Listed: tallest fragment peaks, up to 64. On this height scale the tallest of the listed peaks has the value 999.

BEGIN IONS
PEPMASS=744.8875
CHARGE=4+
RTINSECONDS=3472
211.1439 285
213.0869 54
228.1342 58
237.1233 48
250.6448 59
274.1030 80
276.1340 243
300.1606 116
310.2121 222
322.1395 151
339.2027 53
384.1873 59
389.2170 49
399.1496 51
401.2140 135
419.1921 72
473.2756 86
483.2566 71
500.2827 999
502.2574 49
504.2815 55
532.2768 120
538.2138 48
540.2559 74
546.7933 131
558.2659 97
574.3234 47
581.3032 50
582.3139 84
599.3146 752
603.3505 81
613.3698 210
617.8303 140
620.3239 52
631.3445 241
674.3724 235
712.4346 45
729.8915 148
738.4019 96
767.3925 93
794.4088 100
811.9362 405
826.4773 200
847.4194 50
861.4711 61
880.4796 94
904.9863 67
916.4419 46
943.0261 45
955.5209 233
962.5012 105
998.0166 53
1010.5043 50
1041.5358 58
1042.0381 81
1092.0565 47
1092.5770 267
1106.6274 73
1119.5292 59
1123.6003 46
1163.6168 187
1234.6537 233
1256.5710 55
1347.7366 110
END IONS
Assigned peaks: y4 500.2827 | y4++ 250.6448 | y5 +I 613.3698 | y6 +V 712.4346 | y7 +N 826.4773 | y8 +E 955.5209 | y9 +H 1092.5770 | y9++ 546.7933 | y10 +A 1163.6168 | y10++ 582.3139 | y11 +A 1234.6537 | y11++ 617.8303 | y12 +I 1347.7366 | y12++ 674.3724 | y13++ +Q 738.4019 | y14++ +F 811.9362 | y15++ +V 861.4711 | y16++ +S 904.9863 | y17++ +D 962.5012 | y18++ +A 998.0166 | y19++ +S 1041.5358 | y20++ +T 1092.0565 | b3 +TGY 322.1395 | b4 +P 419.1921 | b5 +I 532.2768 | b6 +V 631.3445 | b7 +Y 794.4088 | y4-NH3 483.2566 | y13-NH3++ 729.8915 | a5 504.2815 | a6 603.3505 | int. PI 211.1439 | int. SAD 274.1030 | int. FQ 276.1340 | int. PIV 310.2121 | int. FQI 389.2170 | int. YPIV 473.2756 | int. PIVYT 574.3234 | y19++ 13C 1042.0381
Candidates, best first:
#1 TGYPIVYTSADSVFQIAAHENVIPVER, probability 0.99
Modifications: none
Precursor mass error: +6.0 ppm
Share of listed intensity explained: 73%
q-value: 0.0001
Protein's organism: Acetivibrio thermocellus
Precursor neutral mass: 2975.521 Da
Order taken from the database: T1-Y3, P24-R27

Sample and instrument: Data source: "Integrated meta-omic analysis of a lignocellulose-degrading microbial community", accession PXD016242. Recorded for this sample: organism: SEM1b microbial consortium (Ruminiclostridium thermocellum, Coprothermobacter proteolyticus, Methanothermobacter thermautotrophicus and others); material: cells from culture; medium: spruce cellulose medium; time: 23 h. Enzyme: trypsin. The instrument in this experiment was Q Exactive; ions were fragmented by HCD.